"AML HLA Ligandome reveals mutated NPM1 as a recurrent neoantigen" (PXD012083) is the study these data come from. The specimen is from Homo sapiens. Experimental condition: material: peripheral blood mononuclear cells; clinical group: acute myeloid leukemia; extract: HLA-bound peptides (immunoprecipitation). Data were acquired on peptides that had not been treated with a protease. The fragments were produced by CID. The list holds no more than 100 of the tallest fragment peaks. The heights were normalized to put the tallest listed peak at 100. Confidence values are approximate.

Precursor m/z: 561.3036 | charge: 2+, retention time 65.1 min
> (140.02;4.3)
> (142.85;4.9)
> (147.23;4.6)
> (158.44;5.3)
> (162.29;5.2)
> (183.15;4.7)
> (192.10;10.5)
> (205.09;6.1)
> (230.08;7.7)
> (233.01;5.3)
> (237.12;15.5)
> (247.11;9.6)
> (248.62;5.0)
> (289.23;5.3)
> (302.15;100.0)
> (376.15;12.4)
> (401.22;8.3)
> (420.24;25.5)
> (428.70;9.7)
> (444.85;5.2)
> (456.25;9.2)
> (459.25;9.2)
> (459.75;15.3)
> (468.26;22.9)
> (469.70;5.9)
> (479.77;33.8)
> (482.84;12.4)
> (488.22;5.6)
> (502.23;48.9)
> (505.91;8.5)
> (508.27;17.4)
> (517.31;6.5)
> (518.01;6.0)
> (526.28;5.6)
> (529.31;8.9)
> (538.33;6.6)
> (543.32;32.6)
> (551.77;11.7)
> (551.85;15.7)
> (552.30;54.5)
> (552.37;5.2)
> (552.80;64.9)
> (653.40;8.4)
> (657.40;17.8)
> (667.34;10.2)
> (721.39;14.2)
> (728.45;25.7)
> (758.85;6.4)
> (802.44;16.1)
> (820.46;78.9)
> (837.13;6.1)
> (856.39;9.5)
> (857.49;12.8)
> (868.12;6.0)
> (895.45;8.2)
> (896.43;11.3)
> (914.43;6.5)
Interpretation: YTEAKKVPW
How sure: secure
Next best: -
Calculated mass: 1120.5917 Da
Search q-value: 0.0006
Species: Homo sapiens
Stretches of unproven order: none
Interpreted peaks: y1 = 205.09 | a2 = 237.12 | b2-18 = 247.11 | y2 = 302.15 | b3-18 = 376.15 | y3 = 401.22 | y7-18^2 = 420.24 | b8^2 = 459.25 | y8^2 = 479.77 | y4 = 529.31 | prec-18^2 = 552.30 | prec-18^2 isotope = 552.80 | y5 = 657.40 | b6 = 721.39 | y6 = 728.45 | b7-18 = 802.44 | b7 = 820.46 | y7 = 857.49